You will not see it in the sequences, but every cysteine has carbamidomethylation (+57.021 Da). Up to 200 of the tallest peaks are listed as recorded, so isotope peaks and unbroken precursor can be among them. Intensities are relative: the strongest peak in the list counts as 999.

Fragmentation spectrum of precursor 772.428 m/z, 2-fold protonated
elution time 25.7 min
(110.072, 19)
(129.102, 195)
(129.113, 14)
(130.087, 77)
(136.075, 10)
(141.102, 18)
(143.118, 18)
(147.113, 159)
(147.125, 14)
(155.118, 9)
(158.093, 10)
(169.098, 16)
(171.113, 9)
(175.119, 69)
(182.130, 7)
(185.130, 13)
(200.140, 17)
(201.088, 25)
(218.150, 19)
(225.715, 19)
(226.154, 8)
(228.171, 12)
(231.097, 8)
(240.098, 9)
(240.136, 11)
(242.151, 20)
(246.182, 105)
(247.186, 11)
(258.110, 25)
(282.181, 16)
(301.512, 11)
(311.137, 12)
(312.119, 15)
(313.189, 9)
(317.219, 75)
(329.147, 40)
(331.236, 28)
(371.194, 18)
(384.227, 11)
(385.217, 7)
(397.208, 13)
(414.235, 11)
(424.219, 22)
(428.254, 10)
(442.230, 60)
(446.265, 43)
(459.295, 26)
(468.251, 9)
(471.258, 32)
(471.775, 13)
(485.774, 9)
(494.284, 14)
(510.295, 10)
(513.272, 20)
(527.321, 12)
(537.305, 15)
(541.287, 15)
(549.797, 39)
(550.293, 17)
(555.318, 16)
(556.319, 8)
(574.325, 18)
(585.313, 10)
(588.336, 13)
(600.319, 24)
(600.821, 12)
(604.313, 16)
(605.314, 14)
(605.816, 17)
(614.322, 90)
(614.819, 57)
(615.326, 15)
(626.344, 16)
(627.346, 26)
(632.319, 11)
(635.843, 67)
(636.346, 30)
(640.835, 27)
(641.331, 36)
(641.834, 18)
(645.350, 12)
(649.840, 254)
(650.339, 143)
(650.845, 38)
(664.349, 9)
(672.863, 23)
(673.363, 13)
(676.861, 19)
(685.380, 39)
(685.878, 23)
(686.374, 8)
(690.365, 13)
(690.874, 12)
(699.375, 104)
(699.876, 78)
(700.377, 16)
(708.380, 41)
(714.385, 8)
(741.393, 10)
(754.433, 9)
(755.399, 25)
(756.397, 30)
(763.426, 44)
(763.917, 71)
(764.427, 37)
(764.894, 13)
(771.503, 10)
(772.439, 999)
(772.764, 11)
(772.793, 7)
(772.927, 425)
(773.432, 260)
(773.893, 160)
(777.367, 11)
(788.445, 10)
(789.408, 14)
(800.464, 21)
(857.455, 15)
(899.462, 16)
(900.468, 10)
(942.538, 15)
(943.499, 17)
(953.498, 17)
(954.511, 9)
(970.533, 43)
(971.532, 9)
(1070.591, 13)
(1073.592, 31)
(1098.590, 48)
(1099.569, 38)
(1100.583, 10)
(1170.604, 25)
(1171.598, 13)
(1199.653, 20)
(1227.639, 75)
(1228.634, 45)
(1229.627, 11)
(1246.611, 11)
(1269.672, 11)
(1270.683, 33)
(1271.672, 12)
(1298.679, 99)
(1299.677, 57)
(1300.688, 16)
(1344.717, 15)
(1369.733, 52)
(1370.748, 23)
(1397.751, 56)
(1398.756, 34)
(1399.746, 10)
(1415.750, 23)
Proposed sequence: KAGVDRETIQEAVK - 99%
Modified residues: none | Theoretical neutral mass: 1542.8366 Da | Explained intensity: 50% | Protein match: Alkyl hydroperoxide reductase AhpD (ahpD, A0ABY6IEJ6) | Location: 144-157 | Organism: Streptomyces peucetius | Observed mass: 1542.841 Da | Stretches of unproven order: G3-D5, R6-E7
Labelled peaks: 649.840 [b12++] | 129.102 [y1-H2O] | 147.113 [y1] | 650.339 [b12++ isotope] | 246.182 [y2] | 699.375 [b13++] | 1298.679 [b12] | 614.322 [b11++] | 699.876 [b13++ isotope] | 130.087 [y1-NH3] | 1227.639 [b11] | 317.219 [y3] | 763.917 [parent-NH3++] | 635.843 [y11-NH3++] | 442.230 [internal-IQEA] | 1299.677 [b12 isotope] | 614.819 [b11++ isotope] | 1397.751 [b13] | 1098.590 [b10] | 1228.634 [b11 isotope] | 763.426 [parent-H2O++] | 970.533 [b9] | 446.265 [y4] | 708.380 [y13++] | 329.147 [internal-QEA] | 549.797 [b10++] | 650.845 [b12++ 2nd isotope] | 641.331 [b12-NH3++] | 1398.756 [b13 isotope] | 1270.683 [y11-NH3] | 471.258 [b5] | 1073.592 [y9] | 756.397 [b7] | 636.346 [y11-NH3++ isotope] | 640.835 [b12-H2O++] | 201.088 [internal-EA] | 1170.604 [y10-H2O] | 258.110 [internal-QE] | 672.863 [y12++] | 1415.750 [y13] | 242.151 [internal-IQ] | 574.325 [y5] | 641.834 [b12-NH3++ isotope] | 143.118 [internal-AV-CO] | 371.194 [internal-IQE] | 605.816 [b11-NH3++] | 953.498 [b9-NH3] | 200.140 [b2] | 1300.688 [b12 2nd isotope] | 700.377 [b13++ 2nd isotope] | 1344.717 [y12] | 541.287 [b10-NH3++] | 615.326 [b11++ 2nd isotope] | 857.455 [b8] | 942.538 [a9] | 537.305 [y9++] | 129.113 [R immonium] | 1171.598 [y10-H2O isotope] | 673.363 [y12++ isotope] | 690.365 [b13-H2O++] | 1070.591 [a10] | 228.171 [y2-H2O] | 311.137 [internal-QEA-H2O] | 1269.672 [y11-H2O] | 247.186 [y2 isotope] | 1229.627 [b11 2nd isotope] | 240.136 [b3-NH3] | 788.445 [y7] | 428.254 [y4-H2O] | 240.098 [internal-QE-H2O] | 485.774 [b9++] | 664.349 [y12-NH3++] | 971.532 [b9 isotope] | 171.113 [internal-AV] | 231.097 [internal-ET] | 182.130 [b2-H2O]

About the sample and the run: Sample organism: Streptomyces peucetius subsp. caesius. The protein sample was treated with trypsin for digestion. The instrument in this experiment was Q Exactive HF; ions were fragmented by HCD.